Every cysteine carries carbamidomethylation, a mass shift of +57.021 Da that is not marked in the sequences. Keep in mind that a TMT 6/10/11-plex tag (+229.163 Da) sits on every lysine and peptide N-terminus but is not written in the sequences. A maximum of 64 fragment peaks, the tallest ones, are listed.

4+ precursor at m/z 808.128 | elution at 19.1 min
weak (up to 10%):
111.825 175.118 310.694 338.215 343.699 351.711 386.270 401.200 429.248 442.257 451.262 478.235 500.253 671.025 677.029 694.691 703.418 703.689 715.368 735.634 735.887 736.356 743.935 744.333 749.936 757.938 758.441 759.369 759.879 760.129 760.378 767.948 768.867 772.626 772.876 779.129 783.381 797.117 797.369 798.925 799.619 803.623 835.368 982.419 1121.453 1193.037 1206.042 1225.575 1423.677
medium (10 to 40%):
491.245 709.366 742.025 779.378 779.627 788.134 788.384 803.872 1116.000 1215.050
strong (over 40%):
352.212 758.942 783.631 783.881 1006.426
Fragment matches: y1 +R at 175.12 | y11 at 835.37 | y14 +GGG at 1006.43 | y15 +N[Deamidated] at 1121.45 | y22++ at 982.42 | y25++ +PGI at 1116.00 | y25+++ at 744.33 | b1 +R at 386.27 | b3++ +PH at 310.69 | b6++ +TPT[Phospho] at 500.25 | b10++ at 715.37 | b16+++ at 703.69 | b17+++ +N[Deamidated] at 742.03 | y27-H3PO4++ at 1206.04 | b4-H2O at 703.42 | b4-H2O++ at 352.21 | b6-H3PO4++ at 451.26 | b6-H2O++ at 491.25 | p-H3PO4++++ at 783.63 | p-H2O++++ at 803.62 | p-NH3++++ at 803.87 | p-H3PO4++++ isotope at 783.88
Shortlist:
1) RPHTPT[Phospho]PGIYMGRPTHN[Deamidated]GGGGGGGGSSSGGR, moderate, 65%
2) something else, very low, 35%

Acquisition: Sample from Danio rerio. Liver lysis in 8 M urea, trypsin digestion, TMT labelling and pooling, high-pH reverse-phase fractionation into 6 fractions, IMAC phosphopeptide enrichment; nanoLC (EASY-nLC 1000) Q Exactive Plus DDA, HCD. Sample details: material: liver; extract: IMAC phosphopeptide enrichment; tmt mix: wild type and elovl6 knockout livers. The protein sample was treated with trypsin for digestion. Instrument: Q Exactive Plus, HCD.